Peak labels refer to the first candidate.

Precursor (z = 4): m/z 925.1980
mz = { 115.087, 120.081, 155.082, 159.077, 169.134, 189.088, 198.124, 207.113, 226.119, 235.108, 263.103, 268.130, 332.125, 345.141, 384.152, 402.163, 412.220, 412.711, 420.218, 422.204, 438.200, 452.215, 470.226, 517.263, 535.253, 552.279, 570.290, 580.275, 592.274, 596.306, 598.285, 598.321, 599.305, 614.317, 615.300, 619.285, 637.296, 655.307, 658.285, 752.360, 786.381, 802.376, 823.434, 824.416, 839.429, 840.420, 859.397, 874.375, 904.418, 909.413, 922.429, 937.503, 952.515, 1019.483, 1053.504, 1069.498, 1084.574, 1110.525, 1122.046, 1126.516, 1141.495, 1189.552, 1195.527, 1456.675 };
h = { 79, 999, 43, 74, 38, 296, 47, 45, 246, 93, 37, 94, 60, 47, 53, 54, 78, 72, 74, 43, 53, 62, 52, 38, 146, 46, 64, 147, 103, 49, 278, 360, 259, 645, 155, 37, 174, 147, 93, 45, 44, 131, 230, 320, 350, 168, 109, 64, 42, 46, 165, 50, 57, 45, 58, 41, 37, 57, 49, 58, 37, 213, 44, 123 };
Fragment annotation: y4 = 517.263, y5 +P = 614.317, y7 +PQ = 839.429, y7^2 = 420.218, y8 +L = 952.515, b2 +TG = 159.077, b4 +DA = 345.141, b5 +G = 402.163, b7 +PV = 598.285, b8 +G = 655.307, b9 +P = 752.360, b11 +P[Oxidation]G = 922.429, b12 +P = 1019.483, b14 +P[Oxidation]G = 1189.552, b17 +PP[Oxidation]G = 1456.675, y5-H2O = 596.306, b5-H2O = 384.152, b7-H2O = 580.275, b8-H2O = 637.296, b11-H2O = 904.418, a7 = 570.290, internal-GP = 155.082, internal-PQ-CO = 198.124, internal-FS-CO = 207.113, internal-PQ = 226.119, internal-FS = 235.108, internal-FD = 263.103, internal-GPP[Oxidation] = 268.130, internal-P[Oxidation]GPPG = 422.204, internal-P[Oxidation]GPP[Oxidation]G = 438.200, internal-PP[Oxidation]GPP[Oxidation]G = 535.253, Imm-F = 120.081
Proposed peptide: TGDAGPVGPP[Oxidation]GPP[Oxidation]GPP[Oxidation]GPPGPPSGGFDFSFLPQPP[Oxidation]QEK
Confidence: very low, 30%
Next best: none found
Neutral mass: 3696.763 Da

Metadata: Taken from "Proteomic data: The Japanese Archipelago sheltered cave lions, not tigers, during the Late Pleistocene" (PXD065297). Protease: trypsin. Which instrument and fragmentation? Orbitrap Exploris 480 and HCD.